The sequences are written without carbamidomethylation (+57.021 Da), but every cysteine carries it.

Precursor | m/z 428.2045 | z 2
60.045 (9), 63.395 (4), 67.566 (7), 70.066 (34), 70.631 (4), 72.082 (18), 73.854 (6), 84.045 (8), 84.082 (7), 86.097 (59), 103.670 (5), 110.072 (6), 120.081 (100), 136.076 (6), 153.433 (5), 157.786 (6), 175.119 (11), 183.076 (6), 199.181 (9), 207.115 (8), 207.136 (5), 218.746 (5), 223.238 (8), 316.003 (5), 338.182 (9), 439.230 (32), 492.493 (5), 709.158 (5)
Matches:
1. (-17.03)-QASFTYR [95%]
Chemical formula: C39H54N10O12 | Protein match: SPT3 protein (SMACR_01829, A0A8S9A0L7) | Neutral mass: 854.394 Da | Residues whose order the peaks leave open: Q1-A2, S3-F4
Ion assignments:
ion	m/z
Imm-S	60.045
a1	84.045
Imm-F	120.081
Imm-Y	136.076
y1	175.119
b2	183.076
y2	338.182
y3	439.230

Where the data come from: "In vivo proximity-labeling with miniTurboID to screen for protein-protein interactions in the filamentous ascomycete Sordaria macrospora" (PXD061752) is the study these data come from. The sample derives from Sordaria macrospora. Recorded for this sample: material: mycelium, biotin affinity-enriched proteins; medium: Biomalt maize medium. Digest: trypsin. For these measurements the instrument was Q Exactive HF. Peaks come from MaxQuant's processed lists, in which most multiply charged fragments are given as 1+.